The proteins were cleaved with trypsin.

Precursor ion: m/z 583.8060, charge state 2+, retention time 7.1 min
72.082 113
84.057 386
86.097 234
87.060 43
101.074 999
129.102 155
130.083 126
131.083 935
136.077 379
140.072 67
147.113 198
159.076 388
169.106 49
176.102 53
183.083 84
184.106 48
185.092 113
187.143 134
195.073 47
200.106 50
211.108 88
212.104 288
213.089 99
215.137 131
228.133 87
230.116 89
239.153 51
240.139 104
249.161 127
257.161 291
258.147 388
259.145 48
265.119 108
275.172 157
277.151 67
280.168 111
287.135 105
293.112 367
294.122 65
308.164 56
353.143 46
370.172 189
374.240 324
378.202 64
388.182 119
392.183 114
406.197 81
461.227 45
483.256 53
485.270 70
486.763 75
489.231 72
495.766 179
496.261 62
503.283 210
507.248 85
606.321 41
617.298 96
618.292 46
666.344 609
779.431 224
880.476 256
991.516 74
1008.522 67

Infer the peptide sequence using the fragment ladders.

Taking the precursor at m/z 583.8060 with its charge of 2+, we get a neutral mass of 1165.597 Da.

Take water plus a proton (19.018) as the start and read the y series from the C-terminus:
y1 147.113: +128.095 = K
y2 275.172: +128.059 = Q
y3 374.240: +99.068 = V
y4 503.283: +129.043 = E
y5 666.344: +163.061 = Y
y6 779.431: +113.087 = L/I
y7 880.476: +101.045 = T
Interval from the last y ion to the full peptide (MH+): 286.13 = a stretch of undetermined residues

b ions read from the N-terminal end; the starting point is a proton (1.007):
b2 159.076: +158.069 = a gap, perhaps A + S, or G + T
b3 287.135: +128.059 = Q
b4 388.182: +101.047 = T

Result: [158.069 Da]QTLYEVQK, incomplete where a mass is shown. Leu and Ile weigh the same, so both are written L.

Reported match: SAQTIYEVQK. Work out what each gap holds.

158.069 Da is SA, whose residues add up to 158.069.
The peptide's calculated mass is 1165.598 Da.

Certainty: high, 99%
Ions assigned: 72.08 is immonium V; 86.10 is immonium L/I; 101.07 is immonium Q; 129.10 is y1-18; 131.08 is a2; 136.08 is immonium Y; 147.11 is y1; 159.08 is b2; 187.14 is int TI-28; 200.11 is int AQ; 212.10 is int QT-18; 215.14 is int TI; 228.13 is int VQ; 230.12 is int QT; 249.16 is int IY-28; 257.16 is y2-18; 258.15 is y2-17; 265.12 is int YE-28; 275.17 is y2; 277.15 is int IY; 287.14 is b3; 293.11 is int YE; 370.17 is b4-18; 374.24 is y3; 378.20 is int TIY; 388.18 is b4; 392.18 is int YEV; 406.20 is int IYE; 483.26 is b5-18; 485.27 is y4-18; 495.77 is y8-18^2; 496.26 is y8-17^2; 503.28 is y4; 507.25 is int TIYE; 666.34 is y5; 779.43 is y6; 880.48 is y7; 991.52 is y8-17